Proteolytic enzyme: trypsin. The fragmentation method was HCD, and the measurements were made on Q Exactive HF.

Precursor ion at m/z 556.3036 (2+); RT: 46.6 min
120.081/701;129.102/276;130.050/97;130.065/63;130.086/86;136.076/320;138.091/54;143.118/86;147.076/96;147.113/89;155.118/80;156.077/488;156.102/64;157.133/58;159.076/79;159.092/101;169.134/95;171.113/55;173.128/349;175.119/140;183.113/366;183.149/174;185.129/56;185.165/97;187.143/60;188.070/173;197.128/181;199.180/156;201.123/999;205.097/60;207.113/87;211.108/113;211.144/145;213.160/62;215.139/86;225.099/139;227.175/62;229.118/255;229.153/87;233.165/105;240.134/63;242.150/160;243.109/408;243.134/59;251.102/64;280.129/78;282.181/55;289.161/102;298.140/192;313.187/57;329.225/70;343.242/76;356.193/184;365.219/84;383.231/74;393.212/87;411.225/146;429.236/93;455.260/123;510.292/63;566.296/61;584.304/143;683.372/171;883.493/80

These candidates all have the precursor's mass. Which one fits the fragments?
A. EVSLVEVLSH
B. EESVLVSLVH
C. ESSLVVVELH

A

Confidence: 99%
Peak assignments: {"156.08": "y1", "243.11": "y2", "356.19": "y3", "455.26": "y4", "584.30": "y5", "683.37": "y6", "883.49": "y8", "229.12": "b2", "429.24": "b4", "225.10": "y2-H2O", "566.30": "y5-H2O", "211.11": "b2-H2O", "298.14": "b3-H2O", "411.23": "b4-H2O", "510.29": "b5-H2O", "201.12": "a2"}